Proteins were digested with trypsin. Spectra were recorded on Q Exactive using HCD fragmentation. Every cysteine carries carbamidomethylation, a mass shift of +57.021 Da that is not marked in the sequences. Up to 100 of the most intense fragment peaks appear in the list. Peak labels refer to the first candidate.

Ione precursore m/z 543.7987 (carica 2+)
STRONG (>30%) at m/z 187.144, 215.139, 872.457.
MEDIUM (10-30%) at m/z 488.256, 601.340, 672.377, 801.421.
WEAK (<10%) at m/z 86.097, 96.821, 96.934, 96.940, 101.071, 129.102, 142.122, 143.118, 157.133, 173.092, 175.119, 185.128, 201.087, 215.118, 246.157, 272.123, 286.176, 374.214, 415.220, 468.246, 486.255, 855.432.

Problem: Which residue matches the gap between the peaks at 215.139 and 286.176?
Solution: The interval measures 71.037 and matches alanine (A), residue mass 71.037.

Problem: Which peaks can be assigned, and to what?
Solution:
- 175.119: y1 +R
- 246.157: y2 +A
- 374.214: y3 +Q
- 488.256: y4 +N
- 601.340: y5 +I
- 672.377: y6 +A
- 801.421: y7 +E
- 872.457: y8 +A
- 215.139: b2 +TI
- 286.176: b3 +A
- 415.220: b4 +E
- 486.255: b5 +A
- 855.432: y8-17
- 468.246: b5-18
- 187.144: a2
- 157.133: int(IA-28)
- 173.092: int(AE-28)
- 185.128: int(IA)
- 201.087: int(AE)
- 272.123: int(AEA)
- 86.097: imm(L/I)
- 101.071: imm(Q)

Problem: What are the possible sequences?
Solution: TIAEAINQAR
Reliability: 99%
Competing matches: none

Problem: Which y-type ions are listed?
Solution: y1, y2, y3, y4, y5, y6, y7 and y8.